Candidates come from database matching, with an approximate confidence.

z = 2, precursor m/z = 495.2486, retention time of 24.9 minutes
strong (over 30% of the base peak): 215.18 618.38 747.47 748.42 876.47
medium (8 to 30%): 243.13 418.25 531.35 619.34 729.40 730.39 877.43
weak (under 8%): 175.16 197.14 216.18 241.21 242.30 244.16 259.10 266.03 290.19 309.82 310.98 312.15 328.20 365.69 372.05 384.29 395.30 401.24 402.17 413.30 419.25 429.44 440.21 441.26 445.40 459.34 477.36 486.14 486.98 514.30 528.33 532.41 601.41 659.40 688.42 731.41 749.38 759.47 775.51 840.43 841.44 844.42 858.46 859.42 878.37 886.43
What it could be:
#1 LEESLQDR - high
Theoretical neutral mass: 988.4825 Da
Mass error: +0.1 ppm
Explained intensity: 83%
Cleavages seen: 7 of 7
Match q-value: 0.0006
What each peak is: 747.47 y6, 215.18 a2, 748.42 y6 M+1, 876.47 y7, 618.38 y5, 243.13 b2, 877.43 y7 M+1, 418.25 y3, 729.40 y6-H2O, 619.34 y5 M+1, 531.35 y4, 858.46 y7-H2O, 175.16 y1, 290.19 y2, 401.24 y3-NH3, 532.41 y4 M+1, 419.25 y3 M+1, 402.17 y3-NH3 M+1

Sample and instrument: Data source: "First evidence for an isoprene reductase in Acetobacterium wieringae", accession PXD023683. Experimental condition: organism: enrichment culture (Acetobacterium wieringae and Comamonas sp.); material: cells; medium: H2/bicarbonate minimal medium; treatment: isoprene; time: 10 days. Digestion: trypsin. Measured on Orbitrap Fusion Lumos (HCD). Fragment tolerance: 0.5 m/z.